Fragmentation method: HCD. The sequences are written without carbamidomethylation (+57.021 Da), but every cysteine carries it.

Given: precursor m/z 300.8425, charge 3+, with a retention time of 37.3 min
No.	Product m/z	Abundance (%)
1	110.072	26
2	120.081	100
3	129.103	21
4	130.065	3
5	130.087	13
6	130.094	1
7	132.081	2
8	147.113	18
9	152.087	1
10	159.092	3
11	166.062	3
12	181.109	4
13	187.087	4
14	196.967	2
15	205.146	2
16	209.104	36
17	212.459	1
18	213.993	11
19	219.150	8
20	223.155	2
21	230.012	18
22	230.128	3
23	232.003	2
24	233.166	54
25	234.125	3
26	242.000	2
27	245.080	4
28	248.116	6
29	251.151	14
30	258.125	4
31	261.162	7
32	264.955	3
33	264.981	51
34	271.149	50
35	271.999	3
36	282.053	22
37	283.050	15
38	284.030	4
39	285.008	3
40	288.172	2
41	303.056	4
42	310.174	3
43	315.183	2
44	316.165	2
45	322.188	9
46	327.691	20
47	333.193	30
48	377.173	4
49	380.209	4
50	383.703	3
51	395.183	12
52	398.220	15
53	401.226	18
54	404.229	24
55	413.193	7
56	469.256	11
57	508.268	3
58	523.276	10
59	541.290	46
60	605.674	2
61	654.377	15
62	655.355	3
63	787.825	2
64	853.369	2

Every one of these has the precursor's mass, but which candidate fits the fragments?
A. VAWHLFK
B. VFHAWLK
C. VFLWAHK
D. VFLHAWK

VFLHAWK, labeled D. Matched b and y ions: 2 for A, 4 for B, 6 for C and 8 for D.

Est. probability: 0.99
Ion assignments:
ion	m/z
immonium F	120.081
int. FL-CO	233.166
y4++	271.149
y4+	541.290
int. HA	209.104
y2+	333.193
immonium H	110.072
y3+	404.229
y1-H2O+	129.103
y5++	327.691
y1+	147.113
y6++	401.226
int. FLH	398.220
y5+	654.377
int. LH	251.151
y1-NH3+	130.087
int. HAW	395.183
int. FLHA	469.256
y4-H2O+	523.276
int. LHA	322.188
a2+	219.150
int. FL	261.162
int. HA-CO	181.109
int. AW	258.125
immonium W	159.092
int. LHAW	508.268
int. AW-CO	230.128
int. LH-CO	223.155
y2-NH3+	316.165
y2-H2O+	315.183